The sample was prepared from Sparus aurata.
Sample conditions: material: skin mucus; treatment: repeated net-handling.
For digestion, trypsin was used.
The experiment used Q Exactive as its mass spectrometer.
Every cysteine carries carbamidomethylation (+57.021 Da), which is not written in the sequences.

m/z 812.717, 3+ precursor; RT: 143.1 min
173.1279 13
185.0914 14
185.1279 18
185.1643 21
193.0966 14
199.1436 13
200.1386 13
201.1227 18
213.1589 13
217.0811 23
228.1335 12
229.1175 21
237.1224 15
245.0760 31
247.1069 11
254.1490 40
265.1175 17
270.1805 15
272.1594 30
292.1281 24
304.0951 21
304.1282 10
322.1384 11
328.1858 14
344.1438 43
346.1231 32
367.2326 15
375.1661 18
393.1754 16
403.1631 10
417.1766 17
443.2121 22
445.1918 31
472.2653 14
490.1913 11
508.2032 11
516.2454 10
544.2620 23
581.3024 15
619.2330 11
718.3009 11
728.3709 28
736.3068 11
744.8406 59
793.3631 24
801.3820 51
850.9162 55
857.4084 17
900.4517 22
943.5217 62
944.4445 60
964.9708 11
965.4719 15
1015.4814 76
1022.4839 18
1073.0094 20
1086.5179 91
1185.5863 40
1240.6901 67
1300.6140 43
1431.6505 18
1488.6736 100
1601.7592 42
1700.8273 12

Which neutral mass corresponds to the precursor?
From (m/z − 1.00728) × 3 we get 2435.129 Da.

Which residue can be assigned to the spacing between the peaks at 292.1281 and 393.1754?
Taking the difference yields 101.0473, in agreement with threonine (T), residue mass 101.0477.

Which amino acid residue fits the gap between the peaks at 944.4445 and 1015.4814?
The gap comes to 71.0369. The residue that fits is alanine (A), residue mass 71.0371.

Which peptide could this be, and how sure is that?
AGYTDEVVIGMDVAASEFYRDK, 99%

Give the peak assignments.
581.3024 (y4); 728.3709 (y5); 857.4084 (y6); 944.4445 (y7); 1015.4814 (y8); 1086.5179 (y9); 1185.5863 (y10); 1300.6140 (y11); 1431.6505 (y12); 1488.6736 (y13); 744.8406 (y13++); 1601.7592 (y14); 801.3820 (y14++); 1700.8273 (y15); 850.9162 (y15++); 900.4517 (y16++); 964.9708 (y17++); 1022.4839 (y18++); 1073.0094 (y19++); 292.1281 (b3); 393.1754 (b4); 508.2032 (b5); 736.3068 (b7); 375.1661 (b4-H2O); 490.1913 (b5-H2O); 619.2330 (b6-H2O); 718.3009 (b7-H2O); 185.1643 (VI-CO internal); 199.1436 (VV internal); 201.1227 (EV-CO internal); 213.1589 (VI internal); 217.0811 (TD internal); 229.1175 (EV internal); 237.1224 (YT-CO internal); 245.0760 (DE internal); 247.1069 (YT-H2O internal); 265.1175 (YT internal); 270.1805 (VIG internal); 304.0951 (GMD internal); 304.1282 (GYT-H2O internal); 322.1384 (GYT internal); 328.1858 (EVV internal); 344.1438 (DEV internal); 346.1231 (TDE internal); 403.1631 (GMDV internal); 417.1766 (IGMD internal); 443.2121 (DEVV internal); 445.1918 (TDEV internal); 965.4719 (y17++ isotope)

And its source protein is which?
phosphopyruvate hydratase (eno1b, A0A671XLB5), residues 290 to 311.

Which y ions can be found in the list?
y4, y5, y6, y7, y8, y9, y10, y11, y12, y13, y14, y15, y16, y17, y18 and y19.